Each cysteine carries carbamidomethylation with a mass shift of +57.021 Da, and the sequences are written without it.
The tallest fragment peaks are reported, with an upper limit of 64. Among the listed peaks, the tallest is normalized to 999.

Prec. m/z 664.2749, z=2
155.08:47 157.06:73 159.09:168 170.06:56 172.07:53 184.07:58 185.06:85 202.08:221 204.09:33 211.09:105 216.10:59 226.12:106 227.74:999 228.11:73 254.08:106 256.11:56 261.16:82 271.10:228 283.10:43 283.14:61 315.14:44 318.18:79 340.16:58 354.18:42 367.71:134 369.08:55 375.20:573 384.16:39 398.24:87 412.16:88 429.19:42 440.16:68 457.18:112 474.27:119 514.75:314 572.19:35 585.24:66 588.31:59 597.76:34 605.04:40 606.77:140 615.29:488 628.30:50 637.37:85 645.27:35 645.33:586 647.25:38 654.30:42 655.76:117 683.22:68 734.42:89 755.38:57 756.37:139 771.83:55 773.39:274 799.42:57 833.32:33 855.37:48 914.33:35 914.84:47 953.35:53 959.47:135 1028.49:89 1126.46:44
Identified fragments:
261.16  y2 +NK
318.18  y3 +G
375.20  y4 +G
474.27  y5 +V
588.31  y6 +N
645.33  y7 +G
773.39  y8 +Q
959.47  y9 +W
1126.46  y10 +S[+79.9663]
202.08  b2 +SN
369.08  b3 +S[+79.9663]
683.22  b5 +WQ
953.35  b8 +GNV
628.30  y7-NH3
756.37  y8-NH3
1028.49  y10-H3PO4
514.75  y10-H3PO4 2+
184.07  b2-H2O
185.06  b2-NH3
271.10  b3-H3PO4
457.18  b4-H3PO4
585.24  b5-H3PO4
855.37  b8-H3PO4
615.29  p-H3PO4 2+
655.76  p-NH3 2+
172.07  int(GN)
315.14  int(WQ)
159.09  W immonium
Putative IDs: {"SNS[+79.9663]WQGNVGGNK": "99%"}
PTMs: phosphorylation on S3 | Molecular formula: C51H79N18O22P | Monoisotopic mass: 1326.5354 Da | Intensity explained: 58% | Bond coverage: 9 of 11 | Measured neutral mass: 1326.535 Da

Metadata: Peptides were generated by digestion with trypsin. Fragmentation | HCD.